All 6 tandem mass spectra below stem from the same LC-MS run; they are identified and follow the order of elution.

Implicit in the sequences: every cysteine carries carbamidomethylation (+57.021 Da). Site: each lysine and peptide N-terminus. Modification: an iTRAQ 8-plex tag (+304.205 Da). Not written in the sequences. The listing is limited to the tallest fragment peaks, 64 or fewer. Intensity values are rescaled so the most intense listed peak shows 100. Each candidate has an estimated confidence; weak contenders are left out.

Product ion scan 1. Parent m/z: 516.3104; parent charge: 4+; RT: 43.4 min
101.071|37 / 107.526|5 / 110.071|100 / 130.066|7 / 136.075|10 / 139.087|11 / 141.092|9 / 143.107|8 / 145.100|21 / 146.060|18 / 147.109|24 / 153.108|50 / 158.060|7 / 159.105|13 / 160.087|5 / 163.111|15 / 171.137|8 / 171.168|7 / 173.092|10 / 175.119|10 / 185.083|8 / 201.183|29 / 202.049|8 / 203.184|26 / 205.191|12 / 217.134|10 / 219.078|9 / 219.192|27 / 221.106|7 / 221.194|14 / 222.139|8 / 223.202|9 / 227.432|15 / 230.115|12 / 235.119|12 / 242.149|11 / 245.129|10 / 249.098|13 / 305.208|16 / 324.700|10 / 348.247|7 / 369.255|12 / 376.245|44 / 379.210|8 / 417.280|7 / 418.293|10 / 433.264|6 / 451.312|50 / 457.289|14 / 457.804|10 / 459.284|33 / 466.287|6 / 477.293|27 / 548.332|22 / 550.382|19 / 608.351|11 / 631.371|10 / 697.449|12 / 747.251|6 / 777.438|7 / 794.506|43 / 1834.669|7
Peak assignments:
  101.07 Q immonium
  110.07 H immonium
  305.21 whole tag
  348.25 a1
  376.25 b1
  451.31 y1
  459.28 b2-H2O
  466.29 y5(2+)
  477.29 b2
  548.33 b3
  550.38 y2
  631.37 b4-H2O
  697.45 y3
  777.44 b5
  794.51 y4
Likeliest peptide: ATATQLLQHPFVK (prob. 99%)

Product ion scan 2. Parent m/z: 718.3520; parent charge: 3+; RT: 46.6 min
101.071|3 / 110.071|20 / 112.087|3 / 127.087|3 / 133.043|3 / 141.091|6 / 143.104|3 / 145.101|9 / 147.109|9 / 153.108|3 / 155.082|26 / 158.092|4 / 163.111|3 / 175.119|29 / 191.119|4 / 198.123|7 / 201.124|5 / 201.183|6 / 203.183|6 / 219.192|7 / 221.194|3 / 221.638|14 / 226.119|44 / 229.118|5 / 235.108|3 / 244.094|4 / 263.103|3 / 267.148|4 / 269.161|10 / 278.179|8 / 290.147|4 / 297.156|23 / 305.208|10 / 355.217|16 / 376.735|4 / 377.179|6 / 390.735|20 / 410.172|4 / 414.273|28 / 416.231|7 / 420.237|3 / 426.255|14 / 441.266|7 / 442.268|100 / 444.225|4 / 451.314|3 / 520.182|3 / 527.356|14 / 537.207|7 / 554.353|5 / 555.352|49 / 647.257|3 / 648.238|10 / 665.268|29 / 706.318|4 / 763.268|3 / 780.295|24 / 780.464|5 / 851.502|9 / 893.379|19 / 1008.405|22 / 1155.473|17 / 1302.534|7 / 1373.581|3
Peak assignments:
  101.07 Q immonium
  110.07 H immonium
  112.09 R-NH3 immonium
  127.09 int. PG-CO
  133.04 C(cam) immonium
  155.08 int. PG
  158.09 y1-NH3
  175.12 y1
  201.12 int. DI-CO
  221.64 b1(2+)
  226.12 int. PGA
  229.12 int. DI
  235.11 int. FD-CO
  244.09 int. DQ
  263.10 int. FD
  278.18 b2(2+)
  290.15 y2
  297.16 int. PGAA
  355.22 b4(2+)
  377.18 y3
  390.74 b5(2+)
  410.17 int. FFD
  414.27 a1
  426.26 b6(2+)
  442.27 b1
  444.23 int. PGAAF
  520.18 y4-NH3
  527.36 a2
  537.21 y4
  555.35 b2
  647.26 y5-H2O
  648.24 y5-NH3
  665.27 y5
  763.27 y6-NH3
  780.30 y6
  780.46 b5
  851.50 b6
  893.38 y7
  1008.41 y8
  1155.47 y9
  1302.53 y10
  1373.58 y11
Likeliest peptide: HIPGAAFFDIDQCSDR (prob. 99%)

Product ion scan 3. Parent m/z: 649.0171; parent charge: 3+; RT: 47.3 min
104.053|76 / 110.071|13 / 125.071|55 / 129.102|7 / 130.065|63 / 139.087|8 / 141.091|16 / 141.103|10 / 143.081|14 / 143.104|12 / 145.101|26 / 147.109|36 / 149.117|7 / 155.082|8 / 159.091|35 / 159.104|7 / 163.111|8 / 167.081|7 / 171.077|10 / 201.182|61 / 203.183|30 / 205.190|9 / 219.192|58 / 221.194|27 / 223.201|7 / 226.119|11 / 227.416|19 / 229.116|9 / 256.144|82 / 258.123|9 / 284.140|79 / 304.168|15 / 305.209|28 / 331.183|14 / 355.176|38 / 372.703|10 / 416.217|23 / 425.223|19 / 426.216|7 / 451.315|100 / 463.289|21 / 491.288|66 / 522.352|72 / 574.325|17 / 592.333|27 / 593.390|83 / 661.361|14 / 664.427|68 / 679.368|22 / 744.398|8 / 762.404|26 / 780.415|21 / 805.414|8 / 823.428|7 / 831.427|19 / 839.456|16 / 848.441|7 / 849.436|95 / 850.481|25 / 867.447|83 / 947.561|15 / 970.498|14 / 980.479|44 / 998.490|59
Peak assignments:
  104.05 M immonium
  143.08 int. AA
  159.09 W immonium
  256.14 int. PW-CO
  258.12 int. WA
  284.14 int. PW
  305.21 whole tag
  355.18 int. PWA
  451.32 y1
  463.29 a1
  491.29 b1
  522.35 y2
  574.33 b2-H2O
  592.33 b2
  593.39 y3
  661.36 b3-H2O
  664.43 y4
  679.37 b3
  762.40 b4-H2O
  780.42 b4
  839.46 a5
  849.44 b5-H2O
  867.45 b5
  947.56 y6
  970.50 a6
  980.48 b6-H2O
  998.49 b6
Likeliest peptide: WTSTSMPWAAAK (prob. 99%)

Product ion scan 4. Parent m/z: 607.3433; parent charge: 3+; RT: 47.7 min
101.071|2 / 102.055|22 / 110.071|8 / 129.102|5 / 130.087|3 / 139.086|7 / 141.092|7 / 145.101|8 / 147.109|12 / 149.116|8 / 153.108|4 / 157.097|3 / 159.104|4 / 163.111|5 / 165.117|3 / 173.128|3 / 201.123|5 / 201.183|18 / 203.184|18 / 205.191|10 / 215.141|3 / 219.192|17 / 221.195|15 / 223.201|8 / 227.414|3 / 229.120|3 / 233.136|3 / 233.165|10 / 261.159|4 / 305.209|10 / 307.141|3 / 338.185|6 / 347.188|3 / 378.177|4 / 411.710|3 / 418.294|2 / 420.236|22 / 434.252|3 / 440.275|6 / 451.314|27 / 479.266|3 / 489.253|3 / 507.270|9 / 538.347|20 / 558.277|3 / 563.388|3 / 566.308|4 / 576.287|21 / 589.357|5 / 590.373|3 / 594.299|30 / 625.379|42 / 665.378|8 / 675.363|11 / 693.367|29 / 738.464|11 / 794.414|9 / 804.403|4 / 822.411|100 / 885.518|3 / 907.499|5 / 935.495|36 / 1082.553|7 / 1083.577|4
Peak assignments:
  102.06 E immonium
  173.13 int. LS-CO
  201.12 int. LS
  261.16 y2-NH3(2+)
  305.21 whole tag
  420.24 b1
  451.31 y1
  479.27 a2
  489.25 b2-H2O
  507.27 b2
  538.35 y2
  566.31 a3
  576.29 b3-H2O
  594.30 b3
  625.38 y3
  675.36 b4-H2O
  693.37 b4
  738.46 y4
  794.41 a5
  804.40 b5-H2O
  822.41 b5
  885.52 y5
  907.50 a6
  935.50 b6
  1082.55 b7
Likeliest peptide: DSSVELFLSSK (prob. 99%)

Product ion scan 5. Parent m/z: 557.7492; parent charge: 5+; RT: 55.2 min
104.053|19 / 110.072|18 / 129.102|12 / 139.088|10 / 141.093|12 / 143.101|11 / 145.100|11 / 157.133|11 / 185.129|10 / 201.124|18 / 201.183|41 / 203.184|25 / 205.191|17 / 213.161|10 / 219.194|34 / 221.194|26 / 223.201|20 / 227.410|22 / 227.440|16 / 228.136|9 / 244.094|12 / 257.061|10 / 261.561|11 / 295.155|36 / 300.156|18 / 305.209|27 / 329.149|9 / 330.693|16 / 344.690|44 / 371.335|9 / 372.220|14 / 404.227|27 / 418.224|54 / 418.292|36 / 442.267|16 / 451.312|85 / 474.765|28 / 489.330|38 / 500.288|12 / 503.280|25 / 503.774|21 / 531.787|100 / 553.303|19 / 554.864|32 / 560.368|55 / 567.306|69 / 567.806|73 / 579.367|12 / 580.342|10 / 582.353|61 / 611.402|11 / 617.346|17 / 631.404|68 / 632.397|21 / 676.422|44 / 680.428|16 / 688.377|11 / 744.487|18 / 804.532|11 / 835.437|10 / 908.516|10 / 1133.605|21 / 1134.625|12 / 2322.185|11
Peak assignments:
  110.07 H immonium
  305.21 whole tag
  418.29 b1
  451.31 y1
  489.33 b2
  554.86 y5(2+)
  560.37 b3
  579.37 y3
  611.40 y6(2+)
  631.40 b4
  676.42 y4
  744.49 b5
Likeliest peptide: LAAAILGGVDQIHIKPGAK (prob. 99%)

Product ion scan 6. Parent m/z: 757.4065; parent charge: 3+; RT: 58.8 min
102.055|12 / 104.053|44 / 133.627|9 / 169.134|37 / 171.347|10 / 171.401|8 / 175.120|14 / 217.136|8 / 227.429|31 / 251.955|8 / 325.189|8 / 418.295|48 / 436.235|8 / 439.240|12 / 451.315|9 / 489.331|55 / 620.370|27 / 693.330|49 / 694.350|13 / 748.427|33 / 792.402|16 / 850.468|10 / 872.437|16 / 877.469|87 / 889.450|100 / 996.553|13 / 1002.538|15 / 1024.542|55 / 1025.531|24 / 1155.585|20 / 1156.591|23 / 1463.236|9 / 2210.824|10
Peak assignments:
  102.06 E immonium
  104.05 M immonium
  175.12 y1
  325.19 int. PVGA
  418.30 b1
  436.24 y3
  489.33 b2
  620.37 b3
  693.33 y6
  748.43 b4
  792.40 y7
  872.44 y8-NH3
  877.47 b5
  889.45 y8
  996.55 a6
  1002.54 y9
  1024.54 b6
  1155.59 b7
  1156.59 b7 M+1
Likeliest peptide: LAMQEFMILPVGAENFR (prob. 99%)

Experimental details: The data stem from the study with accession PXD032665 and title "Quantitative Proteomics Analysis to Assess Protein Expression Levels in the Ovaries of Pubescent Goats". The sample comes from Capra hircus. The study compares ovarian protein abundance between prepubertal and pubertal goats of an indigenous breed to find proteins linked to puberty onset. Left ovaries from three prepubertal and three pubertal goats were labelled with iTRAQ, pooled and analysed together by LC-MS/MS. Digestion of the proteins employed trypsin. For these measurements the instrument was Q Exactive HF.